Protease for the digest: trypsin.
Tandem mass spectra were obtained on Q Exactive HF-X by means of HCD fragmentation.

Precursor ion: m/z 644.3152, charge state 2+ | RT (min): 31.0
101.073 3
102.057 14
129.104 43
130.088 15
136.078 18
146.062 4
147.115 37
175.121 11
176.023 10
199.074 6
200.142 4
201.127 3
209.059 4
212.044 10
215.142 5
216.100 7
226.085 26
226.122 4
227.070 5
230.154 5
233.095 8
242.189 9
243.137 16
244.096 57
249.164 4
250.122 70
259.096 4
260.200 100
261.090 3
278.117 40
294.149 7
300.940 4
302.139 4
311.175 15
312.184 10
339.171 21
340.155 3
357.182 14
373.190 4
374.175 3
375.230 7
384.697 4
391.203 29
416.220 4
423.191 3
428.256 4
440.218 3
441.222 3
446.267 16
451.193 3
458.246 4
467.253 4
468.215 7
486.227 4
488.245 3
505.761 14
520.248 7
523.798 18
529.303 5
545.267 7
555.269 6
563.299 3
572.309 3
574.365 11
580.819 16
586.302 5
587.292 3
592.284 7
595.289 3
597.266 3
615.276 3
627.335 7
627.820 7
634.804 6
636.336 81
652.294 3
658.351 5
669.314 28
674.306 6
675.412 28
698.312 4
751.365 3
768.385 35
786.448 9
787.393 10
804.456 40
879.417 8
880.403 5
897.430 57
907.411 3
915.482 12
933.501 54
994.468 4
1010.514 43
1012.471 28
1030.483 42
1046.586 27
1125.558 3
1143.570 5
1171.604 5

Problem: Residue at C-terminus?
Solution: Arginine [R].

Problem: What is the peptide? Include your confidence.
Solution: {"NYLEVNNEHR": "99%"}

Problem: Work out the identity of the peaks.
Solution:
175.121	y1
312.184	y2
441.222	y3
555.269	y4
669.314	y5
768.385	y6
384.697	y6++
897.430	y7
1010.514	y8
505.761	y8++
587.292	y9++
278.117	b2
391.203	b3
520.248	b4
652.294	y5-NH3
751.365	y6-NH3
879.417	y7-H2O
880.403	y7-NH3
440.218	y7-H2O++
261.090	b2-NH3
373.190	b3-H2O
374.175	b3-NH3
250.122	a2
102.057	imm E
136.078	imm Y

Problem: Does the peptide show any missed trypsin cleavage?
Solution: It has none.

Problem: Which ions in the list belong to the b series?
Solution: b2, b3 and b4.

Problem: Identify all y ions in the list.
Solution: y1, y2, y3, y4, y5, y6, y7, y8 and y9.

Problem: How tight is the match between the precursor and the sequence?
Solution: The expected m/z is 644.3075, making the error +12.0 ppm.